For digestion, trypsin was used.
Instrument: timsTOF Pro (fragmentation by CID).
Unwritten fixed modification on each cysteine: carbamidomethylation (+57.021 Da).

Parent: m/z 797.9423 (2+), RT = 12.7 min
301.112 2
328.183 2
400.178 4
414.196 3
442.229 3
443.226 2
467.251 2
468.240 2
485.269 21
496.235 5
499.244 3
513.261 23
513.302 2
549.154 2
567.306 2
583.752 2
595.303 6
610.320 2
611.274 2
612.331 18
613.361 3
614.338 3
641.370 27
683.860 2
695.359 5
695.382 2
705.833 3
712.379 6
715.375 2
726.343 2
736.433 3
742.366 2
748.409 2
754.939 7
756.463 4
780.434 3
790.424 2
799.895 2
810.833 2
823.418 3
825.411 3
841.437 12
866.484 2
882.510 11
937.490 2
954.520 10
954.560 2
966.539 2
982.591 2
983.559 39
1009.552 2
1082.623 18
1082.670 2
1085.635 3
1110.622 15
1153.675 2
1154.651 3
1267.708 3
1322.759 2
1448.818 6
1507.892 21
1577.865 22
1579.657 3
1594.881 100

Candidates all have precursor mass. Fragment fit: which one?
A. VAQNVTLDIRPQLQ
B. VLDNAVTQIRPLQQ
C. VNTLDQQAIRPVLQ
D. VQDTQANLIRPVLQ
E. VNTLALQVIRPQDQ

Answer: B (VLDNAVTQIRPLQQ).

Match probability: 0.99
Assignments: {"485.27": "y4", "641.37": "y5", "882.51": "y7", "983.56": "y8", "1082.62": "y9", "1153.68": "y10", "1267.71": "y11", "748.41": "y13^2", "328.18": "b3", "442.23": "b4", "513.26": "b5", "612.33": "b6", "841.44": "b8", "954.52": "b9", "1110.62": "b10", "1448.82": "b13", "468.24": "y4-NH3", "966.54": "y8-NH3", "496.24": "b5-NH3", "595.30": "b6-NH3", "695.36": "b7-H2O", "823.42": "b8-H2O", "937.49": "b9-NH3", "1594.88": "parent", "301.11": "int. DNA", "400.18": "int. DNAV", "414.20": "int. LDNA"}